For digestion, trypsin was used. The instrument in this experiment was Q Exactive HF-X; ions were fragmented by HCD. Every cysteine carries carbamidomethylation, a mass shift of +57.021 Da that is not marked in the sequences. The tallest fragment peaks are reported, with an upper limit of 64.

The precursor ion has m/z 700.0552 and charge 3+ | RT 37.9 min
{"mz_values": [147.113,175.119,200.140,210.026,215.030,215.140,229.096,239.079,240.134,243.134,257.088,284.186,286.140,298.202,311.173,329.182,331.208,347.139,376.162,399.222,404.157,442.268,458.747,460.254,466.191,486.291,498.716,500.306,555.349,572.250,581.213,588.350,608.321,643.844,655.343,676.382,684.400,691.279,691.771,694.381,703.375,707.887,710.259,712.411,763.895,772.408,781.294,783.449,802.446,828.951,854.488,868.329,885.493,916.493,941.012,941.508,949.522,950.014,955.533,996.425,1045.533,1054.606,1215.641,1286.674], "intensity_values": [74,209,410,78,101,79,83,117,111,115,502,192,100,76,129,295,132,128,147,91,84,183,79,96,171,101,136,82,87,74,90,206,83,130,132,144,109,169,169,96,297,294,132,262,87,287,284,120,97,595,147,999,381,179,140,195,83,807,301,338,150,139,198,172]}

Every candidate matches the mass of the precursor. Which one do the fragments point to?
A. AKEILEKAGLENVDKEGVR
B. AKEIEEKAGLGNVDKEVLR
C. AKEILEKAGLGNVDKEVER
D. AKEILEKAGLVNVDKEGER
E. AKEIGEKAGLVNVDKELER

The peptide is AKEILEKAGLENVDKEGVR (A). How many b and y ions does each candidate match? 23 for A, 7 for B, 16 for C, 16 for D and 7 for E.

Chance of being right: 99%
Ions assigned:
m/z 175.119: y1+
m/z 200.140: b2+
m/z 215.140: int(EI-CO)
m/z 243.134: int(EI)
m/z 286.140: int(EGV)
m/z 311.173: b3-H2O+
m/z 329.182: b3+
m/z 331.208: y3+
m/z 442.268: b4+
m/z 458.747: y8++
m/z 460.254: y4+
m/z 555.349: b5+
m/z 588.350: y5+
m/z 608.321: y11++
m/z 643.844: y12++
m/z 676.382: y18+++
m/z 684.400: b6+
m/z 694.381: p-NH3+++
m/z 703.375: y6+
m/z 707.887: y13++
m/z 763.895: y14-NH3++
m/z 772.408: y14++
m/z 802.446: y7+
m/z 828.951: y15++
m/z 885.493: y16++
m/z 916.493: y8+
m/z 941.012: y17-H2O++
m/z 941.508: y17-NH3++
m/z 950.014: y17++
m/z 1045.533: y9+
m/z 1215.641: y11+
m/z 1286.674: y12+